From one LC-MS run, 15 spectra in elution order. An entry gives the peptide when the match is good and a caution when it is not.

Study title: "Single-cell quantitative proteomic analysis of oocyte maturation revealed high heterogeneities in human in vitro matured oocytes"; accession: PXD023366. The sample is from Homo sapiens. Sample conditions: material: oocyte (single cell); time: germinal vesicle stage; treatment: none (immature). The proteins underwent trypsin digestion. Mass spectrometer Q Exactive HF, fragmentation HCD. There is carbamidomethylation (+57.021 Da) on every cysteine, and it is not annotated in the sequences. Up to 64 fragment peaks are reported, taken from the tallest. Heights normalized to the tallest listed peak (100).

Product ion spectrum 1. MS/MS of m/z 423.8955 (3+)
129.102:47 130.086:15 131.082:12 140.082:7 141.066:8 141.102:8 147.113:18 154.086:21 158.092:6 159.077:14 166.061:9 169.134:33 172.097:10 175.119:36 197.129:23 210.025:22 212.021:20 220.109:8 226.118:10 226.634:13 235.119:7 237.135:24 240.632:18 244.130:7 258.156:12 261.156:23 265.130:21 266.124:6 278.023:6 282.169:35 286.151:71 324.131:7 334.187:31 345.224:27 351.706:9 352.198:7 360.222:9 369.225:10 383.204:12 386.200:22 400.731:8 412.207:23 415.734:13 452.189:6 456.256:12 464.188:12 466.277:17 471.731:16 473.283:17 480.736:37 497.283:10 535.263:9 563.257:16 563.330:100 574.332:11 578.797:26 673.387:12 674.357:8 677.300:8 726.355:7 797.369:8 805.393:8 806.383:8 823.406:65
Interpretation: IPVHPNDHVNK (prob. 0.99)
Calculated monoisotopic mass: 1268.6626 Da
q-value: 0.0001
Explained peaks: {"y7": 823.41, "y1-H2O": 129.10, "y8++": 480.74, "internal-PVH": 334.19, "y10++": 578.80, "y2": 261.16, "y7++": 412.21, "y10+++": 386.20, "y1": 147.11, "y4-NH3++": 240.63, "internal-PNDHV": 563.26, "y8-H2O++": 471.73, "y1-NH3": 130.09, "internal-HPND": 464.19, "y2++": 131.08, "y4": 497.28, "y3": 360.22, "y7-NH3": 806.38, "internal-PNDHVN": 677.30, "y7-H2O": 805.39, "y6": 726.36, "y2-NH3": 244.13}

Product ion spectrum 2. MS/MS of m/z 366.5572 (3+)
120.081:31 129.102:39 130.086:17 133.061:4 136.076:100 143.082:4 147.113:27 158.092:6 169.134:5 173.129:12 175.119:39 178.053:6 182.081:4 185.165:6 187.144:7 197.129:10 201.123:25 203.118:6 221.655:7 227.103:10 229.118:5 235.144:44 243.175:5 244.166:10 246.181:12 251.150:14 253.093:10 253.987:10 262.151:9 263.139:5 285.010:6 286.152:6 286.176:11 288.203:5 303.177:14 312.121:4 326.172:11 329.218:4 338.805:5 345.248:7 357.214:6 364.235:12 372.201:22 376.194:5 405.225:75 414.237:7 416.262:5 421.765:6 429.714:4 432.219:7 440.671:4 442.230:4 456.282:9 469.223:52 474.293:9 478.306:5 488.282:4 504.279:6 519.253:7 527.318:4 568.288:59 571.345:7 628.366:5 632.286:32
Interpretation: LKDIGPEVVK (prob. 0.90)
Calculated monoisotopic mass: 1096.6492 Da
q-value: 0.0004
Explained peaks: {"y1-H2O": 129.10, "y1": 147.11, "y1-NH3": 130.09, "y2": 246.18, "y3++": 173.13, "y5++": 286.18, "y4-H2O": 456.28, "y4": 474.29, "y5": 571.35, "y3": 345.25, "b3": 357.21, "y6": 628.37, "b5": 527.32, "a3": 329.22}

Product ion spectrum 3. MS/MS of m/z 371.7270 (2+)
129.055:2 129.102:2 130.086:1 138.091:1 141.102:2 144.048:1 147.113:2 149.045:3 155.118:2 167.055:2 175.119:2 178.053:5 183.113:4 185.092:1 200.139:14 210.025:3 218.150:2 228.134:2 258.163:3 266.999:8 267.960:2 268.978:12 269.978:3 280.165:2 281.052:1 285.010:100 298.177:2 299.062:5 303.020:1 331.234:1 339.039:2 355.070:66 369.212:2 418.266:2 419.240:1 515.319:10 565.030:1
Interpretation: NLPSLAK (prob. 0.90)
Calculated monoisotopic mass: 741.4385 Da
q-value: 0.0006
Explained peaks: {"a2": 200.14, "y5": 515.32, "y5++": 258.16, "y4": 418.27, "y1-H2O": 129.10, "y1": 147.11, "y2": 218.15, "b2": 228.13, "y3": 331.23, "y1-NH3": 130.09}

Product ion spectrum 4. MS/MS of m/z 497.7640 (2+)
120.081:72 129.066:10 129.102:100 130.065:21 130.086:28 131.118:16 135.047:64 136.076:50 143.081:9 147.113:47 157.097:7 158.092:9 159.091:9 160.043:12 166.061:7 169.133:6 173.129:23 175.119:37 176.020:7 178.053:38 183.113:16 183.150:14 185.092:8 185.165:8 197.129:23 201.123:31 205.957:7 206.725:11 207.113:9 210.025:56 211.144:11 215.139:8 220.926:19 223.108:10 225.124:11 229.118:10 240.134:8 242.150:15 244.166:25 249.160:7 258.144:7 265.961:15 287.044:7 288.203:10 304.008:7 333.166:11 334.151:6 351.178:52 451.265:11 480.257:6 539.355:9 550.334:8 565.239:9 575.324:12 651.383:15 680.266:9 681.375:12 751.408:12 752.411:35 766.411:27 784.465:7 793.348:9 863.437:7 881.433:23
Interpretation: LDDTVYLR (prob. 0.99)
Calculated monoisotopic mass: 993.5131 Da
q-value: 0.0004
Explained peaks: {"immonium Y": 136.08, "y1": 175.12, "a2": 201.12, "y6": 766.41, "y7": 881.43, "y5": 651.38, "y3": 451.27, "b2": 229.12, "y2": 288.20, "y1-NH3": 158.09, "y4": 550.33}

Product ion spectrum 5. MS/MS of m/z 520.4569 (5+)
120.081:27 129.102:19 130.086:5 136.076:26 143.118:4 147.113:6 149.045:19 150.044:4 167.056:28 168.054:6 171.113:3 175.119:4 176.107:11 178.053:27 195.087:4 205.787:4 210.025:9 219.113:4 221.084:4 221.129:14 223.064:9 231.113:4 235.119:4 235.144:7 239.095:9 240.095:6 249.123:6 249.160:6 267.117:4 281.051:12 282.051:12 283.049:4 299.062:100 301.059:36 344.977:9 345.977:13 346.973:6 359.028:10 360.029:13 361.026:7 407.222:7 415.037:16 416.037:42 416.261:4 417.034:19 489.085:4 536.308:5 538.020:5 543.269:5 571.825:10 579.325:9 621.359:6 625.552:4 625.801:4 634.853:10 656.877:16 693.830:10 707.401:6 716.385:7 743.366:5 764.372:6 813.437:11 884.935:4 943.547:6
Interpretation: VYMGHGGKPWVSDFSHPHYLAGR (prob. 0.90)
Calculated monoisotopic mass: 2597.2386 Da
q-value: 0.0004
Explained peaks: {"immonium F": 120.08, "immonium Y": 136.08, "y7": 813.44, "y12++": 693.83, "y5": 579.33, "y7++": 407.22, "a2": 235.14, "y6": 716.39, "y13++": 743.37, "y1": 175.12, "y15++": 884.94, "y4": 416.26}

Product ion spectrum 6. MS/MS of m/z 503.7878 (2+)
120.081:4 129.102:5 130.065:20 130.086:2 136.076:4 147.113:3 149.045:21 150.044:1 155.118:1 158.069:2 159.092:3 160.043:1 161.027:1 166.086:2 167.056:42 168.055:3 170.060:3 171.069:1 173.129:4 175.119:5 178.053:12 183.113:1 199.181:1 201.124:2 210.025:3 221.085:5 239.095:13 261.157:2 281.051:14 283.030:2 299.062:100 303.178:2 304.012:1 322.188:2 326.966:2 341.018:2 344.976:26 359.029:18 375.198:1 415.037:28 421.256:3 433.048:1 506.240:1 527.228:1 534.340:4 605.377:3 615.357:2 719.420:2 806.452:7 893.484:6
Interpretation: LSSNALVFR (prob. 0.90)
Calculated monoisotopic mass: 1005.5607 Da
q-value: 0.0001
Explained peaks: {"y7": 806.45, "y8": 893.48, "y1": 175.12, "immonium F": 120.08, "y4": 534.34, "a2": 173.13, "y3": 421.26, "y5": 605.38, "b2": 201.12, "y6": 719.42, "y2": 322.19, "b2-H2O": 183.11}

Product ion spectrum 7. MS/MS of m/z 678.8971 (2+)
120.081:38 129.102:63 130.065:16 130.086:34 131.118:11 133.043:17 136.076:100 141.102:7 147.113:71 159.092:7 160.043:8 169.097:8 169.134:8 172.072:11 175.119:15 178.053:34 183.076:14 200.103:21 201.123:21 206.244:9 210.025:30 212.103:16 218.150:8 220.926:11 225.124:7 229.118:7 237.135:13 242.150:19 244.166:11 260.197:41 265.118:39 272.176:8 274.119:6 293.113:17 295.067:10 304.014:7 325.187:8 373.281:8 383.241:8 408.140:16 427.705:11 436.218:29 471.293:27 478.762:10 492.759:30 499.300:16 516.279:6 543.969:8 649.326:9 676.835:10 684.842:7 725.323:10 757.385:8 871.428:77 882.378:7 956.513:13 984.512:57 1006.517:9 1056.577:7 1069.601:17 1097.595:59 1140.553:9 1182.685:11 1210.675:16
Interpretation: ASREELANLLIK (prob. 0.90)
Calculated monoisotopic mass: 1355.7773 Da
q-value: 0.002
Explained peaks: {"b8": 871.43, "y1": 147.11, "y1-H2O": 129.10, "b10": 1097.60, "b9": 984.51, "y2": 260.20, "y1-NH3": 130.09, "b9++": 492.76, "b8++": 436.22, "a10": 1069.60, "b11": 1210.68, "a9": 956.51, "b8-NH3++": 427.71, "a11": 1182.69, "y3": 373.28, "b7": 757.39}

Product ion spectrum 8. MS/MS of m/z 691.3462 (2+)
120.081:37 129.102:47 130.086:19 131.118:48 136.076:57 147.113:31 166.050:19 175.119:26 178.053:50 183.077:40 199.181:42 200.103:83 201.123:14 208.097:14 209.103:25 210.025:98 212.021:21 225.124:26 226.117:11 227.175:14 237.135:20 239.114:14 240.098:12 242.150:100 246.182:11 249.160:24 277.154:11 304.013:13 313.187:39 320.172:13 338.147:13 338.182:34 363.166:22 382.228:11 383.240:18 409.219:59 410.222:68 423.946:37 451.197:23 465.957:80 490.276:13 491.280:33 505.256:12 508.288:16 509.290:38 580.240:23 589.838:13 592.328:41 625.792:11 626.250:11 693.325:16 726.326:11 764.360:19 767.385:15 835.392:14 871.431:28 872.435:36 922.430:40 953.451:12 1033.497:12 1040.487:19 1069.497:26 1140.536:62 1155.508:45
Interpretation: LLDSGEYVCVAR (prob. 0.90)
Calculated monoisotopic mass: 1380.6708 Da
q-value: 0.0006
Explained peaks: {"immonium Y": 136.08, "y10": 1155.51, "a2": 199.18, "y1": 175.12, "y9": 1040.49, "y6": 767.39, "b2": 227.18, "y8": 953.45, "y4": 505.26, "y11-H2O++": 625.79}

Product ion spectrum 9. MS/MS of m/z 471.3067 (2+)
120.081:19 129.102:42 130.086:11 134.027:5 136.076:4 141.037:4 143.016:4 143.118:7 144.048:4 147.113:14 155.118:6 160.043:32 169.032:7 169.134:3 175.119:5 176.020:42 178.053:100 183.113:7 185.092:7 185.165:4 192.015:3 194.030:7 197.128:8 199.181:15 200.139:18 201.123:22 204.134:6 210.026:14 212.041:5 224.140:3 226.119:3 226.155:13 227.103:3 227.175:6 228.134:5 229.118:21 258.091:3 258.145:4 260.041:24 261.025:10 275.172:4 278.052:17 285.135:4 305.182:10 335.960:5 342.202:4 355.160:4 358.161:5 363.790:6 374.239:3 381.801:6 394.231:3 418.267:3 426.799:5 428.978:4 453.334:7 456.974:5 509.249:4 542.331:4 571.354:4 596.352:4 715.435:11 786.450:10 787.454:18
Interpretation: LLVELVQK (prob. 0.80); alternatively IIDLVLQK (prob. 0.05)
Explained peaks (top candidate): {"y1-H2O": 129.10, "a2": 199.18, "y1": 147.11, "y1-NH3": 130.09, "y6": 715.44, "b2": 227.18, "y2-NH3": 258.15, "y2": 275.17, "y3": 374.24}

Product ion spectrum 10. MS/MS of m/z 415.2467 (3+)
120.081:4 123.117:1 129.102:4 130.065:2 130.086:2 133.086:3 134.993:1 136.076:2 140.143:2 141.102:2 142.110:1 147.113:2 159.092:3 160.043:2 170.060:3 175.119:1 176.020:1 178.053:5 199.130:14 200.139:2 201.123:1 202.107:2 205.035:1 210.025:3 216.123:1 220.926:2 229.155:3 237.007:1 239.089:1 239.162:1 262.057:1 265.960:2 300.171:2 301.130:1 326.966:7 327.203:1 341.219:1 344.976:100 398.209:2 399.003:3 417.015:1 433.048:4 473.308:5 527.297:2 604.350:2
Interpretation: LWNLLMPTKK (prob. 0.90)
Calculated monoisotopic mass: 1242.7159 Da
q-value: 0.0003
Explained peaks: {"y4": 473.31, "y1-H2O": 129.10, "immonium W": 159.09, "y1": 147.11, "b2": 300.17, "y5": 604.35, "y1-NH3": 130.09, "b4": 527.30}

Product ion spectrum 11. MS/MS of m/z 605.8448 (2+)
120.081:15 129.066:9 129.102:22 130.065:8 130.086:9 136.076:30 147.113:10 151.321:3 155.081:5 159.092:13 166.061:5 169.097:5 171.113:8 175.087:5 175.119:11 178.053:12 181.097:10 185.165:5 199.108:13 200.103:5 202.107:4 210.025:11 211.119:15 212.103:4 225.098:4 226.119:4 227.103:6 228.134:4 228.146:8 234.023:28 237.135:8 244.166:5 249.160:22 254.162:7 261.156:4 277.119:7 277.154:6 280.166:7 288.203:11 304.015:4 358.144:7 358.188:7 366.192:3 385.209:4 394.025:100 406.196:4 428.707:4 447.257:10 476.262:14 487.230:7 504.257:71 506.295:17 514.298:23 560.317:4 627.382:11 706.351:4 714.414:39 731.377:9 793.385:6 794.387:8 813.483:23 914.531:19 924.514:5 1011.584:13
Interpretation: AGAPTVSLPELR (prob. 0.99)
Calculated monoisotopic mass: 1209.6717 Da
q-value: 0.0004
Explained peaks: {"y6": 714.41, "y7": 813.48, "y4": 514.30, "y8": 914.53, "y9++": 506.30, "y9": 1011.58, "y1": 175.12, "y2": 288.20, "y5": 627.38, "b2": 129.07, "b3": 200.10, "internal-GAP": 226.12, "internal-PTVS": 385.21}

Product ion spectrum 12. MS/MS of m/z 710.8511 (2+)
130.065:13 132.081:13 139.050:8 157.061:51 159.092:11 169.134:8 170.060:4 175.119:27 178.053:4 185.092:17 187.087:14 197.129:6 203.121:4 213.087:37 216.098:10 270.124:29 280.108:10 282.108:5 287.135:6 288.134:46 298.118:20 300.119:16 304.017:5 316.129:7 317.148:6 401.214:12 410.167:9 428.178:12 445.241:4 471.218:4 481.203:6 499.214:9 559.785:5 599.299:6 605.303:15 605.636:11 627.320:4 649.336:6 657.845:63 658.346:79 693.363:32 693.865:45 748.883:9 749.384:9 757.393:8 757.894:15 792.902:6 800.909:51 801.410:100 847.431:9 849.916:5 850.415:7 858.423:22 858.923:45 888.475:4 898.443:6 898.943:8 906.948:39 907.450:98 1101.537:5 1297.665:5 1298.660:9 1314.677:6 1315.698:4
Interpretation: WTVTTLSGDMGPR (prob. 0.60)
Explained peaks: {"b2": 288.13, "b2-H2O": 270.12, "y1": 175.12, "immonium W": 159.09}

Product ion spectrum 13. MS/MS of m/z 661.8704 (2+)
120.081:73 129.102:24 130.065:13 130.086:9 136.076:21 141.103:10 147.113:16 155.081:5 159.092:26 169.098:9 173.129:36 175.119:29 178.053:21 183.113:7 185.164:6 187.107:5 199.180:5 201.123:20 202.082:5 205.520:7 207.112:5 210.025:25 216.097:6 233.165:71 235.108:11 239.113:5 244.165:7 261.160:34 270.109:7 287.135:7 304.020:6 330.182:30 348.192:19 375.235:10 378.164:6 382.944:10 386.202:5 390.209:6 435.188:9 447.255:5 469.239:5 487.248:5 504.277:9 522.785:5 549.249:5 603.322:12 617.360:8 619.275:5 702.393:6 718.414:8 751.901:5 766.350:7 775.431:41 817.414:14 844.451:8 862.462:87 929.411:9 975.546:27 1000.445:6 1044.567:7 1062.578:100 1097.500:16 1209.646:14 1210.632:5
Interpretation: IFSLSGTLETVR (prob. 0.99)
Calculated monoisotopic mass: 1321.7242 Da
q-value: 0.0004
Explained peaks: {"y10": 1062.58, "y8": 862.46, "immonium F": 120.08, "a2": 233.17, "y7": 775.43, "internal-SL-CO": 173.13, "b2": 261.16, "b3-H2O": 330.18, "y1": 175.12, "y9": 975.55, "internal-SL": 201.12, "b3": 348.19, "y11": 1209.65, "internal-FS": 235.11, "y3": 375.24, "y4": 504.28, "y5": 617.36, "y6": 718.41, "y8-H2O": 844.45, "internal-SL-H2O": 183.11, "y10-H2O": 1044.57, "internal-FS-CO": 207.11, "y4-NH3": 487.25, "y10-H2O++": 522.79}

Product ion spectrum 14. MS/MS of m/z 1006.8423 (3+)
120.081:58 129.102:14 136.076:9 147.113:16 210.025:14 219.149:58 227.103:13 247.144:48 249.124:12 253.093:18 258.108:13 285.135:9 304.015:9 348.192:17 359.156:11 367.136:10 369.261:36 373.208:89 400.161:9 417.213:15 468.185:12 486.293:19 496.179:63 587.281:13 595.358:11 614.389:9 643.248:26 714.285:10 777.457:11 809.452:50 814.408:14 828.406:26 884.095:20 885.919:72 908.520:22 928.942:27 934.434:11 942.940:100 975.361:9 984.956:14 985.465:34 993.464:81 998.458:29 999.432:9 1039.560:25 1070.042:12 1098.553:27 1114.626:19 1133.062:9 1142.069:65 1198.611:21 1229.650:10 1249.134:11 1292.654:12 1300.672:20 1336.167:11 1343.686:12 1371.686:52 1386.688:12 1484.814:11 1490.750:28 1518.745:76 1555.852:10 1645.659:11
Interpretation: VFTSSTISGGYAEYALAADHTVYKLPEK (prob. 0.99)
Calculated monoisotopic mass: 3017.5022 Da
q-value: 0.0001
Explained peaks: {"y3": 373.21, "y21++": 1142.07, "immonium F": 120.08, "a2": 219.15, "b2": 247.14, "y20++": 1098.55, "y22++": 1198.61, "y9": 1114.63, "y4": 486.29, "b3": 348.19, "y1": 147.11, "b4-H2O": 417.21, "y1-H2O": 129.10, "internal-AAD": 258.11, "y19++": 1070.04, "y24++": 1292.65, "y26++": 1386.69, "y23++": 1249.13, "y25++": 1336.17, "y6": 777.46, "y13": 1484.81, "y10": 1229.65, "y14": 1555.85, "y5": 614.39, "immonium Y": 136.08, "y21-H2O++": 1133.06}

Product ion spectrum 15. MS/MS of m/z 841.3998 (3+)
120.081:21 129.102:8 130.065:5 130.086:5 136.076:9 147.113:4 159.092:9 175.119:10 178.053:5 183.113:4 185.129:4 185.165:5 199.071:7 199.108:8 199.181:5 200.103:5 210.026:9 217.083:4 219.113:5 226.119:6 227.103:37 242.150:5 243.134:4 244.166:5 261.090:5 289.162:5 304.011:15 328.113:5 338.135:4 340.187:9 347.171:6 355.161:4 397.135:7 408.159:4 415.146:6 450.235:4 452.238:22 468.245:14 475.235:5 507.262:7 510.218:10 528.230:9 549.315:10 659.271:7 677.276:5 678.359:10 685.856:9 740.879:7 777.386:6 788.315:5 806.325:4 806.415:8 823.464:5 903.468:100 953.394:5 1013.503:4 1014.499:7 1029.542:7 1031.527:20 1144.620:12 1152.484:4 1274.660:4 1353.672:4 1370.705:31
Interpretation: ESESLMEFAQPEIQPQEFLNR (prob. 0.99)
Calculated monoisotopic mass: 2521.1795 Da
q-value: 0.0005
Explained peaks: {"y7": 903.47, "internal-PE": 227.10, "y11": 1370.71, "y7++": 452.24, "immonium F": 120.08, "y8": 1031.53, "internal-QPEI": 468.25, "y9": 1144.62, "y1": 175.12, "y5": 678.36, "y4": 549.32, "y11++": 685.86, "b5-H2O": 528.23, "internal-PEI": 340.19, "internal-PE-CO": 199.11, "y6": 806.42, "y8-NH3": 1014.50, "b6-H2O": 659.27, "y8-H2O++": 507.26, "b2-H2O": 199.07, "y12-H2O++": 740.88, "internal-FAQ": 347.17, "b4-H2O": 415.15, "internal-QP": 226.12, "b8": 953.39, "y2": 289.16, "b7-H2O": 788.32, "internal-IQ": 242.15, "internal-AQ": 200.10, "internal-FA": 219.11, "b6": 677.28, "b3-H2O": 328.11, "internal-ME": 261.09, "internal-QPE": 355.16, "b7": 806.33, "b10": 1152.48, "b2": 217.08, "y11-NH3": 1353.67, "internal-MEF": 408.16, "internal-EI": 243.13}